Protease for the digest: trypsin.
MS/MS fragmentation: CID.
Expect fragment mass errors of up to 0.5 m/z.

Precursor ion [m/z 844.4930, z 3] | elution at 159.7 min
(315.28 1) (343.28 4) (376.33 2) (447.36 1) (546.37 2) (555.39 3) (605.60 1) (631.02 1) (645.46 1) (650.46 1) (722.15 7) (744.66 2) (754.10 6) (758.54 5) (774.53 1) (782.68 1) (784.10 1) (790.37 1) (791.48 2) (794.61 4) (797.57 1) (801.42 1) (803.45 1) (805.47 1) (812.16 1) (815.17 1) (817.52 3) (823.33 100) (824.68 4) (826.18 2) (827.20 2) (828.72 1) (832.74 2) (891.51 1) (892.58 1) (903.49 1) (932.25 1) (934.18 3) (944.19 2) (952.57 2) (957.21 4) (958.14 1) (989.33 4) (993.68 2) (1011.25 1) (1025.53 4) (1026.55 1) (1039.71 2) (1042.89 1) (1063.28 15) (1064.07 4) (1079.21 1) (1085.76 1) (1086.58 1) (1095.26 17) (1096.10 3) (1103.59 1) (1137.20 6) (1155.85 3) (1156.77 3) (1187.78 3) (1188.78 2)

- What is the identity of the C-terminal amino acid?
  Lysine, i.e. K.

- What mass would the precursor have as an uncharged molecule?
  Taking the proton mass 1.00728 off the m/z and then multiplying by 3 gives 2530.457 Da.

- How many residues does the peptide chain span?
  It has 16 residues.

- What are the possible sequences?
  - (+229.16)-IPDEIIDM(+15.99)VK(+229.16)EEVVAK(+229.16): almost certain, 99%

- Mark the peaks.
  343.28 b1; 555.39 b3; 754.10 y9²⁺; 989.33 y13²⁺; 1025.53 b7; 1026.55 b7 iso1; 1095.26 y15²⁺

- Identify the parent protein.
  U6 snRNA-associated Sm-like protein LSm4 (LSM4, Q9Y4Z0), residues 71 to 86.

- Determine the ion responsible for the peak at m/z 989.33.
  m/z 989.33 = y13²⁺; the last 13 residues (EIIDMVKEEVVAK), charge 2+.